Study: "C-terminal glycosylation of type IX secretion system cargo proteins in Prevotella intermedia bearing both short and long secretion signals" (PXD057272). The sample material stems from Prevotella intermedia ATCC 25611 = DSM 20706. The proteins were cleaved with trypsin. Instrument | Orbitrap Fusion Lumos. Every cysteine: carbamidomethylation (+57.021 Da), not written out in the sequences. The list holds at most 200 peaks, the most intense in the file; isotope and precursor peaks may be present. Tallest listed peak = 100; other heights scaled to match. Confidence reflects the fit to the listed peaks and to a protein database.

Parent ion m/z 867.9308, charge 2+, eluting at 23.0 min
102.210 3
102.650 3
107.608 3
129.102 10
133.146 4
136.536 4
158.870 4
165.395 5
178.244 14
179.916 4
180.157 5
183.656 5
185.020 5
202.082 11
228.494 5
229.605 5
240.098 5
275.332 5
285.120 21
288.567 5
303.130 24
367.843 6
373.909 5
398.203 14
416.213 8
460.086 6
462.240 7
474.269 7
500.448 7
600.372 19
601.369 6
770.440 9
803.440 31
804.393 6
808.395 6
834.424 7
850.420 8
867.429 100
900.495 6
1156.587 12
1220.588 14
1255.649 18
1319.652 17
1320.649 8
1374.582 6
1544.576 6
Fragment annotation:
600.37 y5
1220.59 y10
1319.65 y11 +V
202.08 b2 +SN
303.13 b3 +T
416.21 b4 +I
129.10 y1-H2O
770.44 y7-CH4SO
1156.59 y10-CH4SO
1255.65 y11-CH4SO
285.12 b3-H2O
398.20 b4-H2O
1320.65 y11 iso1
Hits:
- SNTIVEQESM[Oxidation]PVEKK - strong
PTMs: oxidation on M10; Bond coverage: 5 of 14; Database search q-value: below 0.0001; Observed mass: 1733.847 Da